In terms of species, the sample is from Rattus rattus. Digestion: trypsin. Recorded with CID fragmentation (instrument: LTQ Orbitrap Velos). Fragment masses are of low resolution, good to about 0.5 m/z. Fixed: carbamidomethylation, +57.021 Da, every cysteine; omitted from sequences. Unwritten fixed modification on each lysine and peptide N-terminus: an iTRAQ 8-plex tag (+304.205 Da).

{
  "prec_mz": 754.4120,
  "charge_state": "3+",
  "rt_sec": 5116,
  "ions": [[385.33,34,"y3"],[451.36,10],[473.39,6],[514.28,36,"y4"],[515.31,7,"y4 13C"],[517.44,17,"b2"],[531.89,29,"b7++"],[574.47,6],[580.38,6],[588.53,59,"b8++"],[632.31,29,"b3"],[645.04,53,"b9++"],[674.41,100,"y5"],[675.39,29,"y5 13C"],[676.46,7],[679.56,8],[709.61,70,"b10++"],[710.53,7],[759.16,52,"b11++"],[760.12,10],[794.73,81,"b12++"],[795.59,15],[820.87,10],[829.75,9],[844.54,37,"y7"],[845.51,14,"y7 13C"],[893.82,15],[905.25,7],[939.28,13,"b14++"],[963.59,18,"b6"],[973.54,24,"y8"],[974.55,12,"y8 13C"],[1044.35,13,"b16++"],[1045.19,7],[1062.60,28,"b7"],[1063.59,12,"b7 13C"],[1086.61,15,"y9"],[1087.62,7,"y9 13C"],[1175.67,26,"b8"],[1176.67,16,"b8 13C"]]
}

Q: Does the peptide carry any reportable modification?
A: Yes, the following: oxidation on M6.

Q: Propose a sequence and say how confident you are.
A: VLDPSM[+15.9949]VILEVACEPIR
Estimated confidence: confident, 99%
Competing matches: none

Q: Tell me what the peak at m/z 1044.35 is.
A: m/z 1044.35 is assigned as b16++, that is, the first 16 residues (VLDPSMVILEVACEPI), charge 2+.